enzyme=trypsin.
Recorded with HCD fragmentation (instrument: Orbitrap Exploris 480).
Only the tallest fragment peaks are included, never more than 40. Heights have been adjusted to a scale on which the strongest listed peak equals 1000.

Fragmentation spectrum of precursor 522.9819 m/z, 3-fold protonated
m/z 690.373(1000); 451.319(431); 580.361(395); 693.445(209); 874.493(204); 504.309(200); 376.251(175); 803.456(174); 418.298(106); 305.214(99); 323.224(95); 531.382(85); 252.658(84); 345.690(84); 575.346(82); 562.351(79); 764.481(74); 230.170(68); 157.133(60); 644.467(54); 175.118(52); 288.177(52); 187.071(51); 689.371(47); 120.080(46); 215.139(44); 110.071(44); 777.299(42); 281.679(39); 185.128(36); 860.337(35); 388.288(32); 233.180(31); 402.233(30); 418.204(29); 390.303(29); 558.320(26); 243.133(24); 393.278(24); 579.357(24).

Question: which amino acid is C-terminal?
Lysine (K).

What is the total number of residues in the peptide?
9 amino acid residues.

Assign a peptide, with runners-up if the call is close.
(tmtpro)-AQADLALEK(tmtpro)
Est. probability: 99%

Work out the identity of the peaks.
157.133: int LA-CO
185.128: int LA
187.071: int AD
215.139: int LE-CO
243.133: int LE
281.679: y2-H2O²⁺
305.214: intact tag
376.251: b1
451.319: y1
504.309: b2
558.320: b3-NH3
562.351: y2-H2O
575.346: b3
580.361: y2
690.373: b4
693.445: y3
764.481: y4
803.456: b5
874.493: b6

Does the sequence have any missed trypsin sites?
No, none.

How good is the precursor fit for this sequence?
theoretical_mz=522.9831; error=-2.3 ppm.